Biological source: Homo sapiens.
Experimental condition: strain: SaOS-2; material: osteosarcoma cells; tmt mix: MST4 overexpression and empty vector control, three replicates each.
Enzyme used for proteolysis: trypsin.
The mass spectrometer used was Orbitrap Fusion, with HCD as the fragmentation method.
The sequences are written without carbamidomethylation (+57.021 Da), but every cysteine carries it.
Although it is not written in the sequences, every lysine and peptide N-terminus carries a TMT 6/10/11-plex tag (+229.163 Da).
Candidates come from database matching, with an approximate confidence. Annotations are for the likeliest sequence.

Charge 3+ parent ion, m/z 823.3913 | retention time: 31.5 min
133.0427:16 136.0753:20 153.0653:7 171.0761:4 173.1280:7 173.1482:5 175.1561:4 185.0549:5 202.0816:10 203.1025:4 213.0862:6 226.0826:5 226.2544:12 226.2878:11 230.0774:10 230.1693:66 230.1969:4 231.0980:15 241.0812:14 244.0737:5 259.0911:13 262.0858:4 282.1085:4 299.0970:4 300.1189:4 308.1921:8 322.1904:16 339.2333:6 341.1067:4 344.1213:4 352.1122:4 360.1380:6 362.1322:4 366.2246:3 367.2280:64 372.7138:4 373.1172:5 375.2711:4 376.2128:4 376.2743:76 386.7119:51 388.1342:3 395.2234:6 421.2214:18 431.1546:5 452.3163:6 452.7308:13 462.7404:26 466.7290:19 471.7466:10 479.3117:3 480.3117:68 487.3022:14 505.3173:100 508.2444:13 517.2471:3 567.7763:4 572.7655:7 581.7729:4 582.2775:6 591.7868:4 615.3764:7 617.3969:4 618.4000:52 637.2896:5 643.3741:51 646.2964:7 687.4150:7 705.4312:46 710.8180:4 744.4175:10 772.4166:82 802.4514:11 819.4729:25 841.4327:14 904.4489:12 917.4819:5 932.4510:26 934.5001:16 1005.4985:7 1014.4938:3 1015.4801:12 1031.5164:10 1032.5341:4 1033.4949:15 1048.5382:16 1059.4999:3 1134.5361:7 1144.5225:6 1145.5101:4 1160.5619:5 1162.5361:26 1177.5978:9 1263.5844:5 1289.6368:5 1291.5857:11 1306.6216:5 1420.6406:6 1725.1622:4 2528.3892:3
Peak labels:
376.2743	y1
505.3173	y2
618.4000	y3
705.4312	y4
819.4729	y5
934.5001	y6
1048.5382	y7
1306.6216	y9
367.2280	b1
480.3117	b2
643.3741	b3
322.1904	b3++
772.4166	b4
386.7119	b4++
932.4510	b5
466.7290	b5++
1033.4949	b6
517.2471	b6++
1162.5361	b7
581.7729	b7++
1291.5857	b8
646.2964	b8++
710.8180	b9++
487.3022	y2-H2O
687.4150	y4-H2O
802.4514	y5-NH3
917.4819	y6-NH3
1031.5164	y7-NH3
1160.5619	y8-NH3
1015.4801	b6-H2O
508.2444	b6-H2O++
1144.5225	b7-H2O
572.7655	b7-H2O++
637.2896	b8-H2O++
339.2333	a1
452.3163	a2
615.3764	a3
744.4175	a4
904.4489	a5
1005.4985	a6
1134.5361	a7
1263.5844	a8
202.0816	int NS
203.1025	int TE-CO
213.0862	int TE-H2O
230.0774	int ND
231.0980	int TE
241.0812	int EE-H2O
244.0737	int CT-H2O
259.0911	int EE
262.0858	int CT
344.1213	int NDN
360.1380	int TEE
388.1342	int EEE
133.0427	immonium C(cam)
136.0753	immonium Y
230.1693	cleaved tag
582.2775	b7++ M+1
Plausible peptides:
#1 HLYECTEEENDNSLEK | 99%
Precursor mass error: -2.4 ppm | Share of listed intensity explained: 81% | Bond coverage: 15 of 15 | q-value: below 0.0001 | Species: Homo sapiens | Neutral mass: 2467.152 Da | Residues the ladder does not order: none